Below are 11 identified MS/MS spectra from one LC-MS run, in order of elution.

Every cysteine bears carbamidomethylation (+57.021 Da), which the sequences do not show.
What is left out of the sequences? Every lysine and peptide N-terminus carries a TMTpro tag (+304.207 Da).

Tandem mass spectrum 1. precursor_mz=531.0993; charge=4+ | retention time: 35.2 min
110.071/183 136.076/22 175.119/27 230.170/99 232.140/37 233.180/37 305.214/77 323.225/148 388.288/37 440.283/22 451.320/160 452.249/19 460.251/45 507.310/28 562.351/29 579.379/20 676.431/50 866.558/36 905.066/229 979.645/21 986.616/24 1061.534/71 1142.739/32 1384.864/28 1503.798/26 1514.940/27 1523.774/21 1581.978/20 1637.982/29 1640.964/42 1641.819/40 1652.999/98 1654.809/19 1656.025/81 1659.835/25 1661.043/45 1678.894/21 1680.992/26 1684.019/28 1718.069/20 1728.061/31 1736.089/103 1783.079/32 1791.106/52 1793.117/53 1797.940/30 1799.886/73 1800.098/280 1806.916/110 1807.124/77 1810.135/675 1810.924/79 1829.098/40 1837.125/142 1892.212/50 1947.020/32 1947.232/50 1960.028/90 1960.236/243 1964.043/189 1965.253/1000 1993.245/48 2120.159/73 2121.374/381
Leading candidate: KELSATKK
Assignment confidence: 90%
Formula: C71[13C]28H173N15[15N]8O25 | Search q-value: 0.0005
Peaks accounted for: 2121.374 [precursor] | 451.320 [y1] | 305.214 [whole tag] | 866.558 [b2] | 1142.739 [y5] | 1384.864 [y7] | 979.645 [b3]

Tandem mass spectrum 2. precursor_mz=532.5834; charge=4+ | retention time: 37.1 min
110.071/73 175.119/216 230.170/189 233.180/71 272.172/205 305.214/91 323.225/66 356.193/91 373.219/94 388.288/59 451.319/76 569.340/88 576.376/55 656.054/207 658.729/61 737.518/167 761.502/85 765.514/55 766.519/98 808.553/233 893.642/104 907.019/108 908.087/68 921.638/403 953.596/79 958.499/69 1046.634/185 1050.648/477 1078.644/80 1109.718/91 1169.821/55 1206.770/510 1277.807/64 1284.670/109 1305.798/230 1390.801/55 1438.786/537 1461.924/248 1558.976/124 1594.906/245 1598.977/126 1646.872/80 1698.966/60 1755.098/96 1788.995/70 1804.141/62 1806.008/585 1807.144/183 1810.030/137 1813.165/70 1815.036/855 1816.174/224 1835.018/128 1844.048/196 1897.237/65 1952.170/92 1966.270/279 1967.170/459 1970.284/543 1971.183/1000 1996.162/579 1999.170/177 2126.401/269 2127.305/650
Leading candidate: KKYEPPVPTR
Assignment confidence: 90%
Formula: C80[13C]21H166N18[15N]6O24 | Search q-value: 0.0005 | From protein: 26S proteasome regulatory subunit 4 (Psmc1, P62193) | Location: 23-32
Peaks accounted for: 2127.305 [precursor] | 1461.924 [b4] | 175.119 [y1] | 737.518 [b1] | 1558.976 [b5] | 1755.098 [b7] | 373.219 [y3] | 356.193 [y3-NH3] | 305.214 [whole tag] | 569.340 [y5] | 958.499 [y8] | 1169.821 [b2] | 1390.801 [y9]

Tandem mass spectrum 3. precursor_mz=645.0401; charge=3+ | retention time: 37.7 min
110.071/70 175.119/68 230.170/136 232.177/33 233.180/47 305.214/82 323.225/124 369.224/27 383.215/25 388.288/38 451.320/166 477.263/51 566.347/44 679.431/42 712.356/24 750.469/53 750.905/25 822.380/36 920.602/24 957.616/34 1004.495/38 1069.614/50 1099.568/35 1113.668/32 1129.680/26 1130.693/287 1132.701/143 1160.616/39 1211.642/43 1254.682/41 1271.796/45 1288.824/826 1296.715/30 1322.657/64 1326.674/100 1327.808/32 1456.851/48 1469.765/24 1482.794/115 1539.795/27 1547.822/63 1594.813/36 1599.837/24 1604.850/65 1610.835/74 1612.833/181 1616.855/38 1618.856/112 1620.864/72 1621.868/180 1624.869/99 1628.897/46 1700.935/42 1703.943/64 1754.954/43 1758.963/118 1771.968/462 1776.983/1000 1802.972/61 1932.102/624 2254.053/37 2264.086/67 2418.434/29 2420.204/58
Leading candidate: GDESEKLDK
Assignment confidence: 90%
Formula: C65[13C]21H144N14[15N]6O28 | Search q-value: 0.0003 | From protein: Arf-GAP with coiled-coil, ANK repeat and PH domain-containing protein 2 (Acap2, Q5FVC7) | Location: 368-376
Peaks accounted for: 451.320 [y1] | 1482.794 [b8] | 305.214 [whole tag] | 477.263 [b2] | 1456.851 [y7] | 566.347 [y2] | 679.431 [y3] | 1254.682 [b6] | 822.380 [b5] | 1327.808 [y6]

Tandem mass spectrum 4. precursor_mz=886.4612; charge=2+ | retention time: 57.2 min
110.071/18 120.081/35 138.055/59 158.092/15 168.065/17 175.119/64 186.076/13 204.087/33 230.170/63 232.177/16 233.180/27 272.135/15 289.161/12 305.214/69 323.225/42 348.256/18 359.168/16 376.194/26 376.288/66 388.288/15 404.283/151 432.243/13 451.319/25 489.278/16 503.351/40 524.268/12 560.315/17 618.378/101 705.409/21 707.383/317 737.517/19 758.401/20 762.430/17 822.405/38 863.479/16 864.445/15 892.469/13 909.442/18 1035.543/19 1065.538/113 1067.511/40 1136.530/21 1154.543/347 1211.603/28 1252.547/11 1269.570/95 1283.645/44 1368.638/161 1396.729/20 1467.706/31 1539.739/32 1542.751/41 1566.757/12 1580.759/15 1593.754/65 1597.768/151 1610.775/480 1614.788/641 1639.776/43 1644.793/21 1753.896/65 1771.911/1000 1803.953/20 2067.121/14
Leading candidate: VVDSGTSDFAISNR
Assignment confidence: 99%
Formula: C69[13C]7H123N19[15N]2O27 | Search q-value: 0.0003 | From protein: Alpha-mannosidase (Man2a2, A0A0G2JWG1) | Location: 755-768
Peaks accounted for: 1771.911 [precursor] | 1154.543 [y11] | 707.383 [y6] | 1368.638 [y13] | 404.283 [b1] | 1065.538 [b8] | 618.378 [b3] | 1269.570 [y12] | 305.214 [whole tag] | 376.288 [a1] | 175.119 [y1] | 1283.645 [b10] | 1067.511 [y10] | 503.351 [b2] | 822.405 [y7] | 120.081 [immonium F] | 376.194 [y3] | 1136.530 [y11-H2O] | 705.409 [b4] | 1396.729 [b11] | 909.442 [y8] | 560.315 [y5] | 762.430 [b5] | 359.168 [y3-NH3] | 863.479 [b6] | 489.278 [y4] | 158.092 [y1-NH3] | 272.135 [y2-NH3] | 289.161 [y2] | 1252.547 [y12-NH3]

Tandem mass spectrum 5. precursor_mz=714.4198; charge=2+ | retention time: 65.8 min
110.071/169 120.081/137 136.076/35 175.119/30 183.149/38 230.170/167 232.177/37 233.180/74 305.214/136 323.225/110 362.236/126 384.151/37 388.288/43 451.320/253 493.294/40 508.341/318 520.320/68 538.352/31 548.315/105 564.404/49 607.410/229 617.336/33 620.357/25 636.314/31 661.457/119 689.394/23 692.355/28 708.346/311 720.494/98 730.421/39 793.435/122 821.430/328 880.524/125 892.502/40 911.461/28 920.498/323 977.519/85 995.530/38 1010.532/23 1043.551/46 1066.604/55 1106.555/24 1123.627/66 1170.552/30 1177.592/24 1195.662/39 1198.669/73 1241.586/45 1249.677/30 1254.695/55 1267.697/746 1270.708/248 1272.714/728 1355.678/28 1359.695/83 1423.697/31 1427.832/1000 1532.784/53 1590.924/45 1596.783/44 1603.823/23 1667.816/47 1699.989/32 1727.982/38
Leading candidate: GWCIVGK
Assignment confidence: 99%
Formula: C53[13C]14H108N12[15N]4O15S | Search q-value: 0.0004
Peaks accounted for: 1427.832 [precursor] | 821.430 [b4] | 920.498 [b5] | 508.341 [y2] | 708.346 [b3] | 451.320 [y1] | 607.410 [y3] | 305.214 [whole tag] | 362.236 [b1] | 880.524 [y5] | 793.435 [a4] | 548.315 [b2] | 720.494 [y4] | 977.519 [b6] | 520.320 [a2] | 1066.604 [y6] | 892.502 [a5]

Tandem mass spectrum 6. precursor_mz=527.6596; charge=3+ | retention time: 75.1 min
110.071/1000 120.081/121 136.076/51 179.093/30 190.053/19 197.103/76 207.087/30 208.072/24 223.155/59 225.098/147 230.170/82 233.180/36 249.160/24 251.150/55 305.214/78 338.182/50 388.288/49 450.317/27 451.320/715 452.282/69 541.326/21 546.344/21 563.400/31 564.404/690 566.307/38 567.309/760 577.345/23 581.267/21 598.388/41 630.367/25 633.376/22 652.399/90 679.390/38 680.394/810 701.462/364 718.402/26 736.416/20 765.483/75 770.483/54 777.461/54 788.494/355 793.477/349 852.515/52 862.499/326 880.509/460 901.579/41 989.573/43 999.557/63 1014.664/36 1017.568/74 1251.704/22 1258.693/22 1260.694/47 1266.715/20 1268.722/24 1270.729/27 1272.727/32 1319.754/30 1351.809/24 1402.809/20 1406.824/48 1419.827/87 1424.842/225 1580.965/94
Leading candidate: FDLISHLK
Assignment confidence: 99%
Formula: C62[13C]14H123N13[15N]4O18 | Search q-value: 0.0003 | From protein: Zinc finger protein 483 (Zfp483, A6KDV6) | Location: 222-229
Peaks accounted for: 110.071 [immonium H] | 680.394 [b3] | 567.309 [b2] | 451.320 [y1] | 564.404 [y2] | 880.509 [b5] | 701.462 [y3] | 788.494 [y4] | 793.477 [b4] | 862.499 [b5-H2O] | 225.098 [int SH] | 120.081 [immonium F] | 1580.965 [precursor] | 652.399 [a3] | 305.214 [whole tag] | 197.103 [int SH-CO] | 765.483 [a4] | 1017.568 [b6] | 452.282 [b1] | 999.557 [b6-H2O] | 223.155 [int HL-CO] | 251.150 [int HL] | 770.483 [y4-H2O] | 852.515 [a5] | 338.182 [int ISH] | 989.573 [a6] | 901.579 [y5] | 1014.664 [y6] | 207.087 [int SH-H2O]

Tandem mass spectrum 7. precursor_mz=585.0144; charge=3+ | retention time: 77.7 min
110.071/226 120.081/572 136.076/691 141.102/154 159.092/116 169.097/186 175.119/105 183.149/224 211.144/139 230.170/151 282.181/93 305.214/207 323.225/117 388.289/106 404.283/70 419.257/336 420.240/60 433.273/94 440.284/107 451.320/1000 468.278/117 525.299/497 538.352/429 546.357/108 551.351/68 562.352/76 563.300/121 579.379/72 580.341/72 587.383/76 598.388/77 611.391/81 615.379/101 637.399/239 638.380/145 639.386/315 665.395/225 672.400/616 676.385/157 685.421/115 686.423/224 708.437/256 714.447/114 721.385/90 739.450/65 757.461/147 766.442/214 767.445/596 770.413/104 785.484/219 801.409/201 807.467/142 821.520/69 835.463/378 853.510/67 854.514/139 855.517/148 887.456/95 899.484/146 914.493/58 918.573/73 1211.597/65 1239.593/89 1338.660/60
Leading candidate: NPVGYPLAWK
Assignment confidence: 99%
Formula: C72[13C]14H131N15[15N]4O19 | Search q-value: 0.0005 | From protein: Endoplasmic reticulum aminopeptidase 1 (Erap1, Q9JJ22) | Location: 831-840
Peaks accounted for: 451.320 [y1] | 136.076 [immonium Y] | 672.400 [b4] | 835.463 [b5] | 419.257 [b1] | 708.437 [y3] | 637.399 [y2] | 305.214 [whole tag] | 807.467 [a5] | 159.092 [immonium W] | 615.379 [b3] | 282.181 [int PLA] | 587.383 [a3] | 918.573 [y5] | 821.520 [y4]
Likely interfering peptide: YGIQMPAFSK [z=3] - 525.299 [b2] | 538.352 [y2] | 638.380 [b3] | 685.421 [y3] | 766.442 [b4] | 853.510 [y5]

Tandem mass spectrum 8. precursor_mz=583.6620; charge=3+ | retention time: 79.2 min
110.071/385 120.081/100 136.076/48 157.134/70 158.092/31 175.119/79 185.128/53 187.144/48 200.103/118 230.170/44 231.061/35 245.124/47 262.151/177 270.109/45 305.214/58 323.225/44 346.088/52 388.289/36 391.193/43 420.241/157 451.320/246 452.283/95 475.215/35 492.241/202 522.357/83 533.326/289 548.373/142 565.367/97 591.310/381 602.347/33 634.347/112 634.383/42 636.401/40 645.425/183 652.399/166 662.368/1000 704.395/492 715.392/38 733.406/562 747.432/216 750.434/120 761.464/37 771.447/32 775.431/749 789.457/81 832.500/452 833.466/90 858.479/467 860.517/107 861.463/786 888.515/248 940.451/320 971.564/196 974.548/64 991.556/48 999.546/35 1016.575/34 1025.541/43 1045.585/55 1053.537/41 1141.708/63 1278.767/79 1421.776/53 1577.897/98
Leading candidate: DLEAQIAIVTESR
Assignment confidence: 99%
Formula: C69[13C]7H130N18[15N]2O26 | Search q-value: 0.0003 | From protein: CDP-diacylglycerol--glycerol-3-phosphate 3-phosphatidyltransferase (Pgs1, A6HL41) | Location: 494-506
Peaks accounted for: 662.368 [b3] | 861.463 [b5] | 775.431 [y7] | 733.406 [b4] | 704.395 [y6] | 591.310 [y5] | 533.326 [b2] | 888.515 [y8] | 492.241 [y4] | 262.151 [y2] | 420.241 [b1] | 200.103 [int AQ] | 833.466 [a5] | 175.119 [y1] | 157.134 [int IA-CO] | 974.548 [b6] | 305.214 [whole tag] | 1045.585 [b7] | 185.128 [int IA] | 245.124 [y2-NH3] | 391.193 [y3] | 715.392 [b4-H2O] | 475.215 [y4-NH3] | 999.546 [y9-NH3] | 1016.575 [y9] | 158.092 [y1-NH3]
Likely interfering peptide: SANGLLMLPPK [z=3] - 451.320 [y1] | 548.373 [y2] | 634.347 [b4] | 645.425 [y3] | 747.432 [b5] | 860.517 [b6] | 991.556 [b7]

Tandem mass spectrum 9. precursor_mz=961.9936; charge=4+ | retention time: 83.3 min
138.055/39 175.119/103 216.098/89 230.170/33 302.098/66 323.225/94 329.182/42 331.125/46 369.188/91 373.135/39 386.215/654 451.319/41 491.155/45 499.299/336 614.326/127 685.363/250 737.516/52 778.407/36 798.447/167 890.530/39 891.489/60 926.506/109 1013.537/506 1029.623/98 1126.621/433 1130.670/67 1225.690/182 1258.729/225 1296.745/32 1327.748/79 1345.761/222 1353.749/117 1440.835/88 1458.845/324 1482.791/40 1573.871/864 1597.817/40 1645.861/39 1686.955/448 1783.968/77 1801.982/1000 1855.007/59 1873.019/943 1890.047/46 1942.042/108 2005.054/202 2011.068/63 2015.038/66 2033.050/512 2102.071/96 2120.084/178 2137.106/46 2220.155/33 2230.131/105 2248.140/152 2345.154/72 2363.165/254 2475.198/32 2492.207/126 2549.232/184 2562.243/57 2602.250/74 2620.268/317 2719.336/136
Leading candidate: KYETQSLDLDACSQDEGAVISQIADIPNR
Assignment confidence: 99%
Formula: C151[13C]14H268N40[15N]4O58S | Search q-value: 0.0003 | From protein: Transforming, acidic coiled-coil containing protein 1 (Tacc1, A0ABK0LGK2) | Location: 488-516
Peaks accounted for: 1801.982 [b10] | 1873.019 [b11] | 1573.871 [b8] | 386.215 [y3] | 2033.050 [b12] | 1013.537 [y9] | 1686.955 [b9] | 1126.621 [y10] | 499.299 [y4] | 1458.845 [b7] | 2620.268 [b18] | 2363.165 [b15] | 685.363 [y6] | 1258.729 [b5] | 1345.761 [b6] | 2005.054 [a12] | 2549.232 [b17] | 1225.690 [y11] | 2120.084 [b13] | 798.447 [y7] | 2248.140 [b14] | 2719.336 [b19] | 614.326 [y5] | 2492.207 [b16] | 1353.749 [y13] | 926.506 [y8] | 2230.131 [b14-H2O] | 175.119 [y1] | 1029.623 [b3] | 2102.071 [b13-H2O] | 369.188 [y3-NH3] | 216.098 [int QS] | 1440.835 [b7-H2O] | 1327.748 [b6-H2O] | 1783.968 [b10-H2O] | 2602.250 [b18-H2O] | 2345.154 [b15-H2O] | 1130.670 [b4] | 2015.038 [b12-H2O] | 302.098 [int DEG] | 1855.007 [b11-H2O] | 737.516 [b1] | 331.125 [int SQD] | 491.155 [int CSQD] | 329.182 [int QSL] | 1597.817 [y15] | 1482.791 [y14] | 373.135 [int QDE] | 2220.155 [a14] | 2475.198 [b16-NH3]

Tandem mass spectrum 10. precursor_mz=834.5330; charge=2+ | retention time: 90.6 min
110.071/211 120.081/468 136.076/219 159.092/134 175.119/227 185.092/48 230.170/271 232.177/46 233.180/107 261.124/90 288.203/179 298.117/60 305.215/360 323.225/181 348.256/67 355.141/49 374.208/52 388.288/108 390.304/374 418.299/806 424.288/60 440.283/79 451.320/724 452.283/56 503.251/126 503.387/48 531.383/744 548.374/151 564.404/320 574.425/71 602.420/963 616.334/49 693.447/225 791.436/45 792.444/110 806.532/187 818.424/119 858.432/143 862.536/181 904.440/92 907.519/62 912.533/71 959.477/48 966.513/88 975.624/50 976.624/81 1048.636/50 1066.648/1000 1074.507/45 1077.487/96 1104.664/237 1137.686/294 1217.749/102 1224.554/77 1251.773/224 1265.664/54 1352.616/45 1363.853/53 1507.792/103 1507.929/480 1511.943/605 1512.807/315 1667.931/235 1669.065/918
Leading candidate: ILAPYLEIK
Assignment confidence: 99%
Formula: C68[13C]14H136N12[15N]4O19 | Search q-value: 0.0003 | From protein: THO complex subunit 1 (Thoc1, P59924) | Location: 265-273
Peaks accounted for: 1066.648 [y6] | 602.420 [b3] | 418.299 [b1] | 531.383 [b2] | 451.320 [y1] | 390.304 [a1] | 305.215 [whole tag] | 564.404 [y2] | 1137.686 [y7] | 1104.664 [b7] | 693.447 [y3] | 136.076 [immonium Y] | 806.532 [y4] | 862.536 [b5] | 503.251 [int PYLE] | 1217.749 [b8] | 261.124 [int PY] | 574.425 [a3] | 374.208 [int PYL] | 975.624 [b6] | 1048.636 [y6-H2O] | 616.334 [int PYLEI] | 503.387 [a2]

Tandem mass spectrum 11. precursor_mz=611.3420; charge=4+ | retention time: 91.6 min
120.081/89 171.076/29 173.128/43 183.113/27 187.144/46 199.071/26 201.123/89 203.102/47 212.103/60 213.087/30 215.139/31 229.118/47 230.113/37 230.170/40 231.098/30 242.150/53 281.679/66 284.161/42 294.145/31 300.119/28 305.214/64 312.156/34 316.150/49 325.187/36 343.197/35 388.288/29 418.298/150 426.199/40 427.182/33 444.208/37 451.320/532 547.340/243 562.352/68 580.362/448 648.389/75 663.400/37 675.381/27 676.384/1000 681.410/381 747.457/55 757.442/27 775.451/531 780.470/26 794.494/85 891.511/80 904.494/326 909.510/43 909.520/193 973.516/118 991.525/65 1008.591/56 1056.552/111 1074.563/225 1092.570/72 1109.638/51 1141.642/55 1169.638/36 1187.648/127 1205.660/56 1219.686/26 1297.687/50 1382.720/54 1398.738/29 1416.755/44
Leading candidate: LEEVESTLQTVDLTEK
Assignment confidence: 99%
Formula: C94[13C]14H182N20[15N]4O38 | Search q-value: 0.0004 | From protein: Breast carcinoma-amplified sequence 1 homolog (Bcas1, Q3ZB98) | Location: 406-421
Peaks accounted for: 676.384 [b3] | 451.320 [y1] | 775.451 [b4] | 580.362 [y2] | 681.410 [y3] | 904.494 [b5] | 547.340 [b2] | 1074.563 [b7-H2O] | 909.520 [y5] | 418.298 [b1] | 1187.648 [b8-H2O] | 973.516 [b6-H2O] | 201.123 [int TV] | 794.494 [y4] | 891.511 [y5-H2O] | 648.389 [a3] | 1092.570 [b7] | 562.352 [y2-H2O] | 281.679 [y2-H2O^2+] | 991.525 [b6] | 305.214 [whole tag] | 212.103 [int QT-H2O] | 1205.660 [b8] | 1008.591 [y6] | 747.457 [a4] | 242.150 [int LQ] | 1109.638 [y7] | 316.150 [int VES] | 203.102 [int TE-CO] | 229.118 [int EV] | 187.144 [int TL-CO] | 1416.755 [b10-H2O] | 173.128 [int TV-CO] | 230.113 [int QT] | 663.400 [y3-H2O] | 444.208 [int QTVD] | 325.187 [int TLQ-H2O] | 343.197 [int TLQ] | 215.139 [int TL] | 213.087 [int TE-H2O] | 231.098 [int TE] | 183.113 [int TV-H2O] | 757.442 [b4-H2O] | 1219.686 [y8-H2O]

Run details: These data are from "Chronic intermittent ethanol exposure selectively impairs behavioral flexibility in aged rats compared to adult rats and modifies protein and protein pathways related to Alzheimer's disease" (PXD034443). Organism of origin: Rattus norvegicus. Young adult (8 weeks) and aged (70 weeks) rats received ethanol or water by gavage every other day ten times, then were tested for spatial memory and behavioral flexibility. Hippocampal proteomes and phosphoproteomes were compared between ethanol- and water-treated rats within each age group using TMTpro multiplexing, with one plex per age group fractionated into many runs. Conditions of this sample: material: hippocampus; time: young adult (8 weeks old at start); tmt mix: ethanol gavage and water gavage rats; fraction: 19. Proteins were digested with trypsin. The data come from Q Exactive HF.